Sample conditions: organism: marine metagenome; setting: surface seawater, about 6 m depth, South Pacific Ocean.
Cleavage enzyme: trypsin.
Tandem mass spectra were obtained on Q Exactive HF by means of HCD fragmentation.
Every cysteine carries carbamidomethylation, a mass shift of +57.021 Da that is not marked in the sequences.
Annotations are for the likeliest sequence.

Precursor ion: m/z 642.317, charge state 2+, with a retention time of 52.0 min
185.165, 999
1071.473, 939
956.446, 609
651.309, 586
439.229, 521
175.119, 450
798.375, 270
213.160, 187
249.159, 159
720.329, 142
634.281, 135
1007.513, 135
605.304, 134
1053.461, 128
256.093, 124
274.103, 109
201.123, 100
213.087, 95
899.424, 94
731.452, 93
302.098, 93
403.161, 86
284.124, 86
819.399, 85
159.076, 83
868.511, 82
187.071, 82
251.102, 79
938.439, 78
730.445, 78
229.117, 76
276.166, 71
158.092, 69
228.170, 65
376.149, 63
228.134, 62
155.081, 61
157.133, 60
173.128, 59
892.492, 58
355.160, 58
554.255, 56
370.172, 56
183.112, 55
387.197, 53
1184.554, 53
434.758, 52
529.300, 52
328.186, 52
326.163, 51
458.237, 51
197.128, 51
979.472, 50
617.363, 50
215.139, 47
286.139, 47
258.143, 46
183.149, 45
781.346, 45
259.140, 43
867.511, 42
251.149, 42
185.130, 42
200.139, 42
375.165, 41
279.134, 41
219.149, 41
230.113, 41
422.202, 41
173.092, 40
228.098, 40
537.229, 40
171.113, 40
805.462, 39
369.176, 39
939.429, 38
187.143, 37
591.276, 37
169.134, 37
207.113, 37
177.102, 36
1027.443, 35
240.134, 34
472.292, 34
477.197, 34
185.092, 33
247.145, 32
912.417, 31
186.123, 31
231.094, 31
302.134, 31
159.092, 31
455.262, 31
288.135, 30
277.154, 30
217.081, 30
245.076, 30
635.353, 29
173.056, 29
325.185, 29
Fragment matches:
y1: 175.119
y2: 276.166
y3: 439.229
y4: 554.255
y5: 651.309
y6: 798.375
y7: 899.424
y8: 956.446
y9: 1071.473
y10: 1184.554
b2: 213.160
b3: 328.186
y1-NH3: 158.092
y2-NH3: 259.140
y3-NH3: 422.202
y4-NH3: 537.229
y5-NH3: 634.281
y6-NH3: 781.346
y8-H2O: 938.439
y9-H2O: 1053.461
a2: 185.165
internal GT: 159.076
internal DG: 173.056
internal PD-CO: 185.092
internal ID-CO: 201.123
internal PD: 213.087
internal ID: 229.117
internal DGT-H2O: 256.093
internal DGT: 274.103
internal IDG: 286.139
internal PDY: 376.149
internal PDYT: 477.197
Matches:
1) VIDGTFPDYTR: 99%
PTMs: none; Elemental formula: C58H86N14O19; Order not fixed by the main ion series: none